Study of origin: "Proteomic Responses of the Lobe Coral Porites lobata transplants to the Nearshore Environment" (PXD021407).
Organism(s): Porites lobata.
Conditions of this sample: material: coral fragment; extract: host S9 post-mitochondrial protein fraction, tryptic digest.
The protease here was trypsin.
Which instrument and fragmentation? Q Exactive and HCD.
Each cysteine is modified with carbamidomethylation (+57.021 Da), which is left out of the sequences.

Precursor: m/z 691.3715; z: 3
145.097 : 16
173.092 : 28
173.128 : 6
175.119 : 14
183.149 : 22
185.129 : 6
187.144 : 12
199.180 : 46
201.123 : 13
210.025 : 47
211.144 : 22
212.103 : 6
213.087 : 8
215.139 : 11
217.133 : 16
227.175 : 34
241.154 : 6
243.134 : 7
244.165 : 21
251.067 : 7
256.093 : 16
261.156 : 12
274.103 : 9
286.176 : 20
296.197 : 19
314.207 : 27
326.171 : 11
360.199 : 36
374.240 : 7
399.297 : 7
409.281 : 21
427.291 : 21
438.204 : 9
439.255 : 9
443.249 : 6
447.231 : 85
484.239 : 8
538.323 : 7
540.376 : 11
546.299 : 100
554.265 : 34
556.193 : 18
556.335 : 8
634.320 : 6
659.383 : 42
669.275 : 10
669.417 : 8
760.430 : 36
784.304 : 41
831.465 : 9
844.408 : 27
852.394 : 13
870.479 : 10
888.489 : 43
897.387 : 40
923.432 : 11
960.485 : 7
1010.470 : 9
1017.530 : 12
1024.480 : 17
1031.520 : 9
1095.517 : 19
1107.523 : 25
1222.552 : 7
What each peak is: 175.119: y1 +R, 360.199: y4 +GGA, 447.231: y5 +S, 546.299: y6 +V, 659.383: y7 +L, 760.430: y8 +T, 831.465: y9 +A, 888.489: y10 +G, 1017.530: y11 +E, 227.175: b2 +IL, 314.207: b3 +S, 427.291: b4 +L, 540.376: b5 +I, 669.417: b6 +E, 870.479: y10-H2O, 296.197: b3-H2O, 409.281: b4-H2O, 199.180: a2, 399.297: a4, 145.097: int AT-CO, 173.092: int AT, 173.128: int LS-CO, 187.144: int TL-CO, 201.123: int LS, 215.139: int TL, 243.134: int IE, 256.093: int ESG-H2O, 274.103: int ESG, 286.176: int ATL, 443.249: int SLIE
Proposed sequence: ILSLIESGNQEGATLVSGGAR
Confidence in the match: 99%
PTMs: none; Molecular formula: C87H150N26O32; Matched intensity: 58%; Cleavages seen: 14 of 20; Protein's organism: Porites lobata; Precursor neutral mass: 2071.093 Da